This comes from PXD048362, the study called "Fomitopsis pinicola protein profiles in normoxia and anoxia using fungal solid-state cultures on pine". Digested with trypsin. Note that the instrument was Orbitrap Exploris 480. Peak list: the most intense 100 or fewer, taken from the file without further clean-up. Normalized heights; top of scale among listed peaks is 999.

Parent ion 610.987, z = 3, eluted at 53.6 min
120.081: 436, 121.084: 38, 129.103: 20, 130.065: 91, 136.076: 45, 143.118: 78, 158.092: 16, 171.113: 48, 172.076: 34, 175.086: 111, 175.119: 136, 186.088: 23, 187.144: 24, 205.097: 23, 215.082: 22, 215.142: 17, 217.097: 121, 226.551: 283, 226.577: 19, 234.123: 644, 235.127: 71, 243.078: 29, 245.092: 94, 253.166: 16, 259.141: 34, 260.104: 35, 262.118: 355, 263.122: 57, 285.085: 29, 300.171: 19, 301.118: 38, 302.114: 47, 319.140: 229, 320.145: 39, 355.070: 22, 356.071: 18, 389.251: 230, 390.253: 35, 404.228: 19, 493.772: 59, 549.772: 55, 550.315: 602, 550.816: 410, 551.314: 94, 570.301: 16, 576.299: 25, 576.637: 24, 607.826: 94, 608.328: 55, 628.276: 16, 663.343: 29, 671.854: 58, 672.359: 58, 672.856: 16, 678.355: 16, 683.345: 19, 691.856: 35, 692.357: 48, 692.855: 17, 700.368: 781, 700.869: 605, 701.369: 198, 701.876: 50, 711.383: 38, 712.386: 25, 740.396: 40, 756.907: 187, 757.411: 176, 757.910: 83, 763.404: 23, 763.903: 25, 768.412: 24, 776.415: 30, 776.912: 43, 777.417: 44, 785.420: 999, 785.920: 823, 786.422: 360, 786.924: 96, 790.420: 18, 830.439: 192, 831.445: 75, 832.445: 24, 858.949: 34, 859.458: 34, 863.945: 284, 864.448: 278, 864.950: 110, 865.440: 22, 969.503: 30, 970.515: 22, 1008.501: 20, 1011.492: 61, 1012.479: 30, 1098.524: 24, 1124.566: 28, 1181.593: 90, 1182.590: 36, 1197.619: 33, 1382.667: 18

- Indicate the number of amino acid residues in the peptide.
  Its length is 16 residues.

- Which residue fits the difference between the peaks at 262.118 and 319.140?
  The two peaks differ by 57.022; this matches glycine (G), residue mass 57.021.

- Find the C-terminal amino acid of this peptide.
  Residue: arginine (R).

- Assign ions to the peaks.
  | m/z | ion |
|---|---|
| 175.119 | y1 |
| 389.251 | y3 |
| 830.439 | y7 |
| 493.772 | y8(2+) |
| 550.315 | y9(2+) |
| 607.826 | y10(2+) |
| 671.854 | y11(2+) |
| 700.368 | y12(2+) |
| 756.907 | y13(2+) |
| 785.420 | y14(2+) |
| 858.949 | y15(2+) |
| 262.118 | b2 |
| 319.140 | b3 |
| 158.092 | y1-NH3 |
| 259.141 | y2-NH3 |
| 969.503 | y8-NH3 |
| 1197.619 | y10-NH3 |
| 663.343 | y11-NH3(2+) |
| 691.856 | y12-NH3(2+) |
| 776.415 | y14-H2O(2+) |
| 776.912 | y14-NH3(2+) |
| 245.092 | b2-NH3 |
| 302.114 | b3-NH3 |
| 234.123 | a2 |
| 143.118 | int(GI-CO) |
| 171.113 | int(GI) |
| 186.088 | int(GQ) |
| 205.097 | int(FG) |
| 120.081 | immonium F |
| 121.084 | immonium F isotope |
| 235.127 | a2 isotope |
| 263.122 | b2 isotope |
| 320.145 | b3 isotope |
| 390.253 | y3 isotope |
| 550.816 | y9(2+) isotope |
| 551.314 | y9(2+) 2nd isotope |
| 608.328 | y10(2+) isotope |
| 672.359 | y11(2+) isotope |
| 672.856 | y11(2+) 2nd isotope |
| 692.357 | y12-NH3(2+) isotope |
| 692.855 | y12-NH3(2+) 2nd isotope |
| 700.869 | y12(2+) isotope |
| 701.369 | y12(2+) 2nd isotope |
| 701.876 | y12(2+) 3rd isotope |
| 757.411 | y13(2+) isotope |
| 757.910 | y13(2+) 2nd isotope |
| 777.417 | y14-NH3(2+) isotope |
| 785.920 | y14(2+) isotope |
| 786.422 | y14(2+) 2nd isotope |
| 786.924 | y14(2+) 3rd isotope |
| 831.445 | y7 isotope |
| 832.445 | y7 2nd isotope |
| 859.458 | y15(2+) isotope |

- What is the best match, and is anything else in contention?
  NFGIGQDIRPQTDLTR
Confidence: almost certain, 99%
Not ruled out: nothing close

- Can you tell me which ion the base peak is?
  You are looking at y14(2+) at m/z 785.420, which corresponds to the last 14 residues (GIGQDIRPQTDLTR), charge 2+.

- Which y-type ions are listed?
  y1, y3, y7, y8, y9, y10, y11, y12, y13, y14 and y15.